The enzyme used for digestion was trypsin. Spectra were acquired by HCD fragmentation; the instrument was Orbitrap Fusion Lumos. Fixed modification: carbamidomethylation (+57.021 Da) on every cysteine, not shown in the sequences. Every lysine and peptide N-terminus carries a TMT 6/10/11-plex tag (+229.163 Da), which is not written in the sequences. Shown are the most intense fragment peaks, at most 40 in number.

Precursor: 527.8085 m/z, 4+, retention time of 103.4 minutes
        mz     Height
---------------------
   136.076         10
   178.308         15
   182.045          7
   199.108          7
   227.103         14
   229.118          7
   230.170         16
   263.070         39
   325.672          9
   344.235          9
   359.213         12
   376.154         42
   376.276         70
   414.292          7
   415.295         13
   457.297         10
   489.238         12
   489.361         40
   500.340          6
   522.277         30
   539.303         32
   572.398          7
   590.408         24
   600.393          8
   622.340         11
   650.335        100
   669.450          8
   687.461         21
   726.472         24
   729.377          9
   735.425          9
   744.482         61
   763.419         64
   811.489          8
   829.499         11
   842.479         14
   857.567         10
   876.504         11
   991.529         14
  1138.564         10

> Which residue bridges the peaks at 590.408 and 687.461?
Taking the difference yields 97.053, in agreement with proline (P), residue mass 97.053.

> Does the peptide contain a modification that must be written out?
Yes, it bears oxidation on M7.

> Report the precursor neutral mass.
In daltons, 2107.205, from (m/z − 1.00728) × 4.

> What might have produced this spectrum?
EYQIIDM(+15.99)LIGPTLK (confident)

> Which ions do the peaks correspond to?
{"imm(Y)": 136.076, "internal PT": 199.108, "internal ID": 229.118, "tag ion": 230.170, "internal DM(+15.99)": 263.070, "y4++": 344.235, "b1": 359.213, "internal IDM(+15.99)": 376.154, "y1": 376.276, "internal IIDM(+15.99)": 489.238, "y2": 489.361, "b2": 522.277, "y3-H2O": 572.398, "y3": 590.408, "a3": 622.340, "b3": 650.335, "y4-H2O": 669.450, "y4": 687.461, "y5-H2O": 726.472, "a4": 735.425, "y5": 744.482, "b4": 763.419, "y6": 857.567, "b5": 876.504, "b6": 991.529, "b7": 1138.564}

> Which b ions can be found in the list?
b1, b2, b3, b4, b5, b6 and b7.